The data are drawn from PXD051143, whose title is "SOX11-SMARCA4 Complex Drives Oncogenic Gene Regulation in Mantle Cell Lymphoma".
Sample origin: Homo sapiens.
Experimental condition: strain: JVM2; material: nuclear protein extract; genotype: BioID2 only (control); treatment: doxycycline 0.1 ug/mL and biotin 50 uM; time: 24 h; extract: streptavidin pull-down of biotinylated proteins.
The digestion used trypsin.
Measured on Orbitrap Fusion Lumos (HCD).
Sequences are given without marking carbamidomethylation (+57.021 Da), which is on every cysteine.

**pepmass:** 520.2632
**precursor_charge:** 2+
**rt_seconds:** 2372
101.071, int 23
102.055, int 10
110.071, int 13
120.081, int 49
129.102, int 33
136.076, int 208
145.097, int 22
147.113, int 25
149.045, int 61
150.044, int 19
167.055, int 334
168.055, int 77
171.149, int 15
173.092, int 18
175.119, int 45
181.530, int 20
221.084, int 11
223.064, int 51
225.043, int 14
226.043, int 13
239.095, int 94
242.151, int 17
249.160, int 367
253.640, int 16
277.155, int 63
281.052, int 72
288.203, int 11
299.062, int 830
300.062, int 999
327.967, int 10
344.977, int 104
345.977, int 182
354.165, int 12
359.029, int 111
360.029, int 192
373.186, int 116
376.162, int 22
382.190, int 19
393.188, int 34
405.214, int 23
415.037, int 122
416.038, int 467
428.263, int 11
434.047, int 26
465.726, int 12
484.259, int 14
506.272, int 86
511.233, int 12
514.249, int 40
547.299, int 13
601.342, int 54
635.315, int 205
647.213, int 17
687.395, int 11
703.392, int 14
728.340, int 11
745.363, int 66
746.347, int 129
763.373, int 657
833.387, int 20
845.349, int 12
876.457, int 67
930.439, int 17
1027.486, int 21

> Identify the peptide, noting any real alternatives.
#1 YIQELW[+31.9898]R, probability 0.90

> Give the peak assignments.
101.071 = Q immonium, 102.055 = E immonium, 136.076 = Y immonium, 175.119 = y1, 249.160 = a2, 277.155 = b2, 373.186 = y5-H2O++, 376.162 = y2-NH3, 382.190 = y5++, 393.188 = y2, 405.214 = b3, 506.272 = y3, 635.315 = y4, 745.363 = y5-H2O, 746.347 = y5-NH3, 763.373 = y5, 876.457 = y6

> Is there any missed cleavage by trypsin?
Zero.

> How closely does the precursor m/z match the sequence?
Theoretical m/z = 520.2640, thus error = -1.5 ppm.